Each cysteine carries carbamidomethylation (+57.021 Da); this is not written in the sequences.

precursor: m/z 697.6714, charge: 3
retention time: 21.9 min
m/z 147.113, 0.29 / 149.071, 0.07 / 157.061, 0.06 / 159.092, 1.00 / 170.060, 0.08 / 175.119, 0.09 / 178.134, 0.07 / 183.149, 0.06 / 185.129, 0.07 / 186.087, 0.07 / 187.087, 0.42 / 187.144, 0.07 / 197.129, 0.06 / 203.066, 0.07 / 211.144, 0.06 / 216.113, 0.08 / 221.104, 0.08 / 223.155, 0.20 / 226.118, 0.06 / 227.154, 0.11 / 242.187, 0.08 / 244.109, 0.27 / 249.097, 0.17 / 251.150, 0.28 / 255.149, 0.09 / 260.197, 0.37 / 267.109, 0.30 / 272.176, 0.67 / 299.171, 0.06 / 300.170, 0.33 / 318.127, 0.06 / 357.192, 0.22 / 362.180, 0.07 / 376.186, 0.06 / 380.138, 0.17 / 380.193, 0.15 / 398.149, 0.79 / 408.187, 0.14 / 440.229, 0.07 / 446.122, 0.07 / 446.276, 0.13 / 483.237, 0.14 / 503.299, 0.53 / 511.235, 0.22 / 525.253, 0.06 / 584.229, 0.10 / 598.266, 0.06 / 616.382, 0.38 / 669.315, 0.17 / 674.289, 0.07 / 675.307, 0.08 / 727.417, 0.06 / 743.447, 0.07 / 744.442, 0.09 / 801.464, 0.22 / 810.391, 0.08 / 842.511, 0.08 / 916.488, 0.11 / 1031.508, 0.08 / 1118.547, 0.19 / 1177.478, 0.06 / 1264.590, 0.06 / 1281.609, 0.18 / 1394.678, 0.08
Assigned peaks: y1 147.113, y2 260.197, y3 446.276, y4 503.299, y5 616.382, y6 744.442, y7 801.464, y8 916.488, y9 1031.508, y10 1118.547, y11 1281.609, b2 300.170, b6 810.391, b11^2 674.289, y2-H2O 242.187, y6-NH3 727.417, y11-NH3 1264.590, a2 272.176, int GQ 186.087, int SD 203.066, int GW-CO 216.113, int HL-CO 223.155, int GW 244.109, int EH-H2O 249.097, int HL 251.150, int EH 267.109, int GQL 299.171, int WM 318.127, int LGW 357.192, int EHL-H2O 362.180, int MEH-H2O 380.138, int EHL 380.193, int MEH 398.149, int MEHL 511.235, int WMEH 584.229, immonium W 159.092
Interpretation: LWMEHLYSDDGQLGWLK
Confidence in the match: 0.99
Other candidates: -
Modifications: none
Formula: C97H139N23O27S
Mass error: -0.4 ppm
Observed mass: 2089.992 Da
Residues the ladder does not order: L1-W2, M3-L6

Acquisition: Peptides were produced with trypsin as the protease. Instrument used: Q Exactive. Fragmentation used: HCD.